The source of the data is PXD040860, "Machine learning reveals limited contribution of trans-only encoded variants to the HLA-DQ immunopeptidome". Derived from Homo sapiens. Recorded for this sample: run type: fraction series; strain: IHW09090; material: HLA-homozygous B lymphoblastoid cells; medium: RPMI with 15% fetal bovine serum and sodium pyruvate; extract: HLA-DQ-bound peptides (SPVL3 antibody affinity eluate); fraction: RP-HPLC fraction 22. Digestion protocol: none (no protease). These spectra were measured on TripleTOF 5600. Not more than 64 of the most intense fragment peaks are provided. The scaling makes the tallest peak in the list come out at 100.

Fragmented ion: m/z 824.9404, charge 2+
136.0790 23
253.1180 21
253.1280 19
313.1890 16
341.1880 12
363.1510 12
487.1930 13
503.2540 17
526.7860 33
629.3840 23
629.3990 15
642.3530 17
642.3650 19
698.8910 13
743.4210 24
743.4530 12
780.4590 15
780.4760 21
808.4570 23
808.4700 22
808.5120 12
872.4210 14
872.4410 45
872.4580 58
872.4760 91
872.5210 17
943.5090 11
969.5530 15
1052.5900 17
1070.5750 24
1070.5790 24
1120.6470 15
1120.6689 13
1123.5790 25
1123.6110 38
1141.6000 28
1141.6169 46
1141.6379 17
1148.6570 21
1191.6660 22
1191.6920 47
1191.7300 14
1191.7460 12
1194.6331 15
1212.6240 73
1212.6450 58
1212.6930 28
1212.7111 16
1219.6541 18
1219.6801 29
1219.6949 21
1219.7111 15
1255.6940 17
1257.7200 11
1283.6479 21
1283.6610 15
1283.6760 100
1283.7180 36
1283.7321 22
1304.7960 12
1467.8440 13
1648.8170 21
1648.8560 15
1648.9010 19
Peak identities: 253.1180: y_2, 629.3840: b_5, 743.4210: b_6, 872.4580: b_7, 1070.5750: b_9, 1141.6000: b_10, 1212.6450: b_11, 1283.6760: b_12, 642.3530: b_12++, 698.8910: b_13++, 808.4700: b_7-CH4SO, 526.7860: b_9-H2O++, 1123.5790: b_10-H2O, 1194.6331: b_11-H2O, 1219.6801: b_12-CH4SO
Leading candidate: VM[+15.9949]RIINEPTAAAIAY, probability 99%
Modified residues: oxidation on M2
Calculated mass: 1647.8654 Da
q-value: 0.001
Organism: Homo sapiens
Measured neutral mass: 1647.866 Da